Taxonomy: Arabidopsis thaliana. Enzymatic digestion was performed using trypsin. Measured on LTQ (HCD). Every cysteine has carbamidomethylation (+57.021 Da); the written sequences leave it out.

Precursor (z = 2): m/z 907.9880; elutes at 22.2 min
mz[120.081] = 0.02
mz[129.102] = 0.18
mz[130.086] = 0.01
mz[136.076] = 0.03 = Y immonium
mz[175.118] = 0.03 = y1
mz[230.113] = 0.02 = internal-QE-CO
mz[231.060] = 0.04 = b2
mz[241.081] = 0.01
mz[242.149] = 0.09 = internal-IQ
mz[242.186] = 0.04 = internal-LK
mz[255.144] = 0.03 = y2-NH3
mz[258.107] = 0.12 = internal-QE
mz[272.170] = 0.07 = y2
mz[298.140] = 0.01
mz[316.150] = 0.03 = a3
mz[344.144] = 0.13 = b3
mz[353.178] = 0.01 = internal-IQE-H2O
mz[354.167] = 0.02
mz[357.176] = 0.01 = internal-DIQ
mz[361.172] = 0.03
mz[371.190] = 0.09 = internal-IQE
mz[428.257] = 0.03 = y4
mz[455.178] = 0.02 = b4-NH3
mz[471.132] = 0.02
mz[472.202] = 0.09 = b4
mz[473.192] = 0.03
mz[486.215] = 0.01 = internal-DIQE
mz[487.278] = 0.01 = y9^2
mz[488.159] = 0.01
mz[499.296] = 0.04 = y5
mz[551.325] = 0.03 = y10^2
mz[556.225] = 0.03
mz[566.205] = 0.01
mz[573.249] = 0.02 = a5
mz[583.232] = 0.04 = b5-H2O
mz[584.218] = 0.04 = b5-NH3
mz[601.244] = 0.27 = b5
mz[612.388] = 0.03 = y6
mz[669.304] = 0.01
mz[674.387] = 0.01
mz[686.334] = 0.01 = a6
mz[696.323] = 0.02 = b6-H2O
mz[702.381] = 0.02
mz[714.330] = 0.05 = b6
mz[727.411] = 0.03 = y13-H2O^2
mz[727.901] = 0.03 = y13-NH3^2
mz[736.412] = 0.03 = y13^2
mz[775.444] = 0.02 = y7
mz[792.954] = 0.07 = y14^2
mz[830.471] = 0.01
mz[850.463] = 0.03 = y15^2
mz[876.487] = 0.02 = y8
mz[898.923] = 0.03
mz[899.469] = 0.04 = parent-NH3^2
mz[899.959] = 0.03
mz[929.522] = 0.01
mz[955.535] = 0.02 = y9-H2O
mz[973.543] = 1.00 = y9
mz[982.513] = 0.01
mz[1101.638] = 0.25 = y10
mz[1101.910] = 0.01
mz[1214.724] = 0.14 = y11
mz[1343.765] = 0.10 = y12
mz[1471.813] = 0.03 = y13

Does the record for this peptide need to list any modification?
Modifications to report: none.

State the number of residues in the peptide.
16 residues long.

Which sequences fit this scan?
DDIQELKPTYLAGVPR
Est. probability: 0.99